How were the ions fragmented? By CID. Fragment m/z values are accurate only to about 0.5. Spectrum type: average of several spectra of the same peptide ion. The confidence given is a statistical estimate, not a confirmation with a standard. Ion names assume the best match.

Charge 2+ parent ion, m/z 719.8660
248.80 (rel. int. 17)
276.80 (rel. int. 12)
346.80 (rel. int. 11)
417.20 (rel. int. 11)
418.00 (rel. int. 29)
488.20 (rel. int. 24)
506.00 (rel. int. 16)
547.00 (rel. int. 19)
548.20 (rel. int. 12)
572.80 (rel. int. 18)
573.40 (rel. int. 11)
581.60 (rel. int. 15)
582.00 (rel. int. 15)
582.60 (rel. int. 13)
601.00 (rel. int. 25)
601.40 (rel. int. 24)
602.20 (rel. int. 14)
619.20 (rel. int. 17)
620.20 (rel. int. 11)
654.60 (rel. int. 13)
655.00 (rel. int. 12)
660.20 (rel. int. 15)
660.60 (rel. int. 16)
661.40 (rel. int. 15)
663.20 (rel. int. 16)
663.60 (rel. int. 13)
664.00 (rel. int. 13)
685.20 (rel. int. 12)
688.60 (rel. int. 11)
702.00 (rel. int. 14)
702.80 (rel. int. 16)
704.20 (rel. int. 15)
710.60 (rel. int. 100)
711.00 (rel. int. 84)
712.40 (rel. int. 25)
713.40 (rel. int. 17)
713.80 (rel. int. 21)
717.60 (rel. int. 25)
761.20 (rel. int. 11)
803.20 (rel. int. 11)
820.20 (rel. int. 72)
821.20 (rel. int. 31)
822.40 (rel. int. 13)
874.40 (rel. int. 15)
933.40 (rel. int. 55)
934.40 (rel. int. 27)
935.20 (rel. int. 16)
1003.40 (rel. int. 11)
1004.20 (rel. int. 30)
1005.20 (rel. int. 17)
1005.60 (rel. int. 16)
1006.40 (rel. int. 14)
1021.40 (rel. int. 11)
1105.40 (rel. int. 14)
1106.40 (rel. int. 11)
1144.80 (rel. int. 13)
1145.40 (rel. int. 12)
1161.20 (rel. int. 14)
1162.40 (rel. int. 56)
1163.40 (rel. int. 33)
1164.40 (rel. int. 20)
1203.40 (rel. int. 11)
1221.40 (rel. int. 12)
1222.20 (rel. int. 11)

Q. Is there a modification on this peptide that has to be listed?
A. Yes, this peptide carries carbamidomethylation on C7.

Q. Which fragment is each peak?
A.
276.80 b2
418.00 y4
488.20 b5-H2O
506.00 b5
547.00 y5
581.60 y11²⁺
619.20 b6
660.20 y6
663.20 y12²⁺
710.60 parent-H2O²⁺
761.20 b7-H2O
803.20 y7-NH3
820.20 y7
821.20 y7 isotope
933.40 y8
934.40 y8 isotope
1003.40 b9-H2O
1004.20 y9
1005.20 y9 isotope
1021.40 b9
1105.40 y10
1106.40 y10 isotope
1145.40 y11-NH3
1162.40 y11
1163.40 y11 isotope
1203.40 b11-H2O
1221.40 b11

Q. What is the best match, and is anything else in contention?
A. IYGTALC[+57.0215]IEAEAK 99%

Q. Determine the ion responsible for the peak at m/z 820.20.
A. The ion y7 gives the peak at m/z 820.20; it corresponds to the last 7 residues (CIEAEAK), charge 1+.